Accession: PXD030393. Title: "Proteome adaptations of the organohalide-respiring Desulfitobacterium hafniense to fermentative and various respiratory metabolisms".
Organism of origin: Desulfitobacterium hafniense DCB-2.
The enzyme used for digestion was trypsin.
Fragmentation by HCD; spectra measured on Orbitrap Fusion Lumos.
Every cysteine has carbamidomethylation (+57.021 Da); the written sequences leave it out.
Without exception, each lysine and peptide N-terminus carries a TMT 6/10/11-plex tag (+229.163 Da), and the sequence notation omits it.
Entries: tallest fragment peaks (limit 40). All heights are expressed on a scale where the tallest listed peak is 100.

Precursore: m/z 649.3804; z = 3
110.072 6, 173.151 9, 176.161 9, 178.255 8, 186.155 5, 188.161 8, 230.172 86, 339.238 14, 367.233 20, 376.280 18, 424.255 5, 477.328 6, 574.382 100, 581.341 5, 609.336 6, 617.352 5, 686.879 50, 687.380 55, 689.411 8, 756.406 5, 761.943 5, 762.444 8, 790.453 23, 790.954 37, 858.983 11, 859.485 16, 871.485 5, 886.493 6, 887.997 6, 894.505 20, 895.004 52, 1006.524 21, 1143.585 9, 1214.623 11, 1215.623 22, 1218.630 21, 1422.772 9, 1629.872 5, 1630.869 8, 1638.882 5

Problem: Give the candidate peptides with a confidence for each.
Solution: HGGGAFSGKDPTK
Estimated probability: 99%

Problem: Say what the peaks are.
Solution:
376.280 → y(1)
477.328 → y(2)
574.382 → y(3)
689.411 → y(4)
761.943 → y(11)++
790.453 → y(12)++
367.233 → b(1)
424.255 → b(2)
609.336 → b(5)
756.406 → b(6)
686.879 → b(10)++
339.238 → a(1)
581.341 → a(5)
617.352 → int SGKD
110.072 → H immonium
230.172 → intact tag
687.380 → b(10)++ 13C
762.444 → y(11)++ 13C
790.954 → y(12)++ 13C

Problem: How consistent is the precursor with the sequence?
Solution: Computed m/z 649.3736, giving +10.5 ppm error.

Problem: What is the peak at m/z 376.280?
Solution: At m/z 376.280: y(1), corresponding to the last residue (K), charge 1+.

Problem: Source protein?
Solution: S-adenosylmethionine synthase (metK, B8FSB9), residues 269 to 281.